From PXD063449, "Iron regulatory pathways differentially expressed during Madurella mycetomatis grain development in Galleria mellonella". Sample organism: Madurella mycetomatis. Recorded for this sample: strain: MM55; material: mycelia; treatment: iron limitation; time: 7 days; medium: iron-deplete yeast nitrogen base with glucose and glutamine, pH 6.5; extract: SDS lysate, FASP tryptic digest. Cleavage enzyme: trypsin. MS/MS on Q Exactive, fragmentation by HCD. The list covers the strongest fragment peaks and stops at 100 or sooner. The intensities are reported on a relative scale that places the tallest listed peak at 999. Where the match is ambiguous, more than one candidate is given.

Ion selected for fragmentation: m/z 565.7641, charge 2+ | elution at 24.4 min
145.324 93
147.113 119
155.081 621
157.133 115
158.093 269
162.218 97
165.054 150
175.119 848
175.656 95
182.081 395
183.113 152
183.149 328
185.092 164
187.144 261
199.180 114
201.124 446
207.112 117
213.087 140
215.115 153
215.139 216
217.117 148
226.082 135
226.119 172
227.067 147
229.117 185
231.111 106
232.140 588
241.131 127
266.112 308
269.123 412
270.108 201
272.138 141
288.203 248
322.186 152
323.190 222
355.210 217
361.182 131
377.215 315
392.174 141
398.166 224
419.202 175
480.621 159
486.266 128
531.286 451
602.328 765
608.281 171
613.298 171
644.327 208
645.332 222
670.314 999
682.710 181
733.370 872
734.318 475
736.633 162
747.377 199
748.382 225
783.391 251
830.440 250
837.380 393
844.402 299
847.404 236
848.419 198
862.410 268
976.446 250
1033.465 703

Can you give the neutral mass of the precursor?
Neutral mass: 1129.514 Da; formula: (m/z − 1.00728) × 2.

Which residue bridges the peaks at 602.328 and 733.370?
Delta = 131.042; match: methionine (M) (residue mass 131.040).

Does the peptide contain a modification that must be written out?
No, there is none to report.

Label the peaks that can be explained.
175.119 y1; 232.140 y2; 361.182 y3; 531.286 y5; 602.328 y6; 733.370 y7; 862.410 y8; 976.446 y9; 1033.465 y10; 155.081 b2; 269.123 b3; 398.166 b4; 158.093 y1-NH3; 215.115 y2-NH3; 844.402 y8-H2O; 241.131 a3

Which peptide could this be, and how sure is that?
PGNEMAGLEGR (99%)

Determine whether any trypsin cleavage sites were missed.
No site was missed.

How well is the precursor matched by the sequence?
The m/z calculates to 565.7666, so the error is -4.4 ppm.

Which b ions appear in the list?
b2, b3 and b4.

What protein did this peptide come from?
Uracil catabolism protein 4 (MMYC01_209440, A0A175VRQ6), residues 271 to 281.